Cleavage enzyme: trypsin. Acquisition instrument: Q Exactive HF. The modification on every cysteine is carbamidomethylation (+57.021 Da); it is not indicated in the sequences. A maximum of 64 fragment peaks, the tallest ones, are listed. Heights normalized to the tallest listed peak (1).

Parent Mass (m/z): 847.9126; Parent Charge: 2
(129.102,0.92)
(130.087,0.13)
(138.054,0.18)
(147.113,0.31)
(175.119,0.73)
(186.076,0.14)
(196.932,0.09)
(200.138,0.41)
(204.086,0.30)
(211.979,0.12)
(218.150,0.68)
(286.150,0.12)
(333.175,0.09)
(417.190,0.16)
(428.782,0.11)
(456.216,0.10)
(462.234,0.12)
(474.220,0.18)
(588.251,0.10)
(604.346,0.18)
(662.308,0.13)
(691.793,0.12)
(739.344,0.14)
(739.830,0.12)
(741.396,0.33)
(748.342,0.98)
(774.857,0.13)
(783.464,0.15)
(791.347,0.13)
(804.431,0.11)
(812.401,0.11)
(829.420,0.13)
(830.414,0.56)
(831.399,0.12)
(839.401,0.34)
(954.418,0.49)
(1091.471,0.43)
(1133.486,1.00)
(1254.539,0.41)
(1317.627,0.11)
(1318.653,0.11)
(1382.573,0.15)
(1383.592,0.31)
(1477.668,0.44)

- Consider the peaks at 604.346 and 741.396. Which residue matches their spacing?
  Measured gap 137.050 versus residue mass 137.059: a match to histidine (H).

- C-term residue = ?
  That is lysine (K).

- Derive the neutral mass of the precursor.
  By the relation M = (m/z − 1.00728) × 2, M is 1693.811 Da.

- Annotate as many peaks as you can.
  129.102 -> y1-H2O+, 130.087 -> y1-NH3+, 147.113 -> y1+, 200.138 -> b2+, 218.150 -> y2+, 333.175 -> y3+, 604.346 -> b6+, 662.308 -> y6+, 691.793 -> y12++, 739.344 -> b13++, 739.830 -> y13-NH3++, 741.396 -> b7+, 748.342 -> y13++, 774.857 -> b14++, 791.347 -> y7+, 812.401 -> y14++, 839.401 -> p-NH3++, 954.418 -> y8+, 1091.471 -> y9+, 1254.539 -> y10+, 1382.573 -> y12+, 1477.668 -> b13+

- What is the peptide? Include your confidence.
  AKLGAYHYENQSDAK
How sure: secure
Alternative assignments: none

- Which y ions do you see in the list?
  y1, y2, y3, y6, y7, y8, y9, y10, y12, y13 and y14.